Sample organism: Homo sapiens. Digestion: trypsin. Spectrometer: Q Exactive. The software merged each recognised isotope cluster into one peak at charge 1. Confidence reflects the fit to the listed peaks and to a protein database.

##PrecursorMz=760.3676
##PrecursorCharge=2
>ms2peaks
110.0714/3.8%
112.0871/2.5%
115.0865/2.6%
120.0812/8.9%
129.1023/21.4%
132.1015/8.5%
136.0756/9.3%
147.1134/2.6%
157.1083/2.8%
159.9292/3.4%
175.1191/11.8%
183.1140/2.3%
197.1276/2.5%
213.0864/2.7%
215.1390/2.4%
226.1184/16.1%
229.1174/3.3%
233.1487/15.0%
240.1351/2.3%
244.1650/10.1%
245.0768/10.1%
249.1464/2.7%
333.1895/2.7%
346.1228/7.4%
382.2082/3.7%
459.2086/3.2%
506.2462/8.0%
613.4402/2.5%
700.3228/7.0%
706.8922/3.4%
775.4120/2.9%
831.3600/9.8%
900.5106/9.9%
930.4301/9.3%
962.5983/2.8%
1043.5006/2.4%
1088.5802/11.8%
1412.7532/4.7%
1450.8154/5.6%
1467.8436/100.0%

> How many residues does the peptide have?
Residue count: 13.

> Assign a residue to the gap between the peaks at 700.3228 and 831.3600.
Here the gap is 131.0372, a match for methionine (M) with its residue mass of 131.0405.

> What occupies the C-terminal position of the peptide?
Leucine or isoleucine, L/I.

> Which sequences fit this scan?
NKVDENMVIDETL
Confidence: firm

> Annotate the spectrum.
{"132.1015": "y1", "215.1390": "y2-H2O", "226.1184": "b2-NH3", "233.1487": "y2", "346.1228": "internal DET", "459.2086": "y4-H2O", "700.3228": "b6", "831.3600": "b7", "930.4301": "b8"}

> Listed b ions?
b6, b7 and b8.

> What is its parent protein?
Amyloid beta precursor like protein 2 (APLP2, Q06481), residues 647 to 659.

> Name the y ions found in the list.
y1 and y2.